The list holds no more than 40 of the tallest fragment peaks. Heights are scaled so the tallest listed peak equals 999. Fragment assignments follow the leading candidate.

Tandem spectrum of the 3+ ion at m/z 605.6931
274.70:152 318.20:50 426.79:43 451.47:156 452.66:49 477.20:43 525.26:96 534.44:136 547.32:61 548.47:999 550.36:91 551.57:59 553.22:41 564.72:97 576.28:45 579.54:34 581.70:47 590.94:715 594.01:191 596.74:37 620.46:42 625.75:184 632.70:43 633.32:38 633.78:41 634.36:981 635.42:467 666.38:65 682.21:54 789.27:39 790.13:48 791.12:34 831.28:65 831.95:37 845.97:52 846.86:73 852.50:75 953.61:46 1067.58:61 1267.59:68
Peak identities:
274.70,y_2++
318.20,y_3++
451.47,y_1+
452.66,y_1+ iso1
477.20,b_5++
525.26,b_6-H2O++
534.44,b_6++
548.47,y_2+
590.94,b_7++
625.75,b_8-H2O++ or b_8-NH3++
634.36,b_8++
635.42,y_3+
666.38,b_3+
852.50,b_4+
953.61,b_5+
1067.58,b_6+
1267.59,b_8+
Putative peptide: [TMTpro]-TIFWTNLSPK[TMTpro]
Assignment confidence: 99%
Alternatives: none found
Molecular formula: C74[13C]14H137N15[15N]4O21
Mass error: -0.7 ppm
Matched intensity: 77%
Source protein: Superoxide dismutase [Mn], mitochondrial (Sod2, P09671)
Location: 99-108
Taxon: Mus musculus
Measured neutral mass: 1814.057 Da

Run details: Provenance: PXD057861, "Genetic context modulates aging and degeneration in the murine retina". The specimen is from Mus musculus. Digestion protease: trypsin. MS2 spectra: CID, acquired on Orbitrap Eclipse. Fragments were measured at unit resolution, so match them within 0.5 m/z.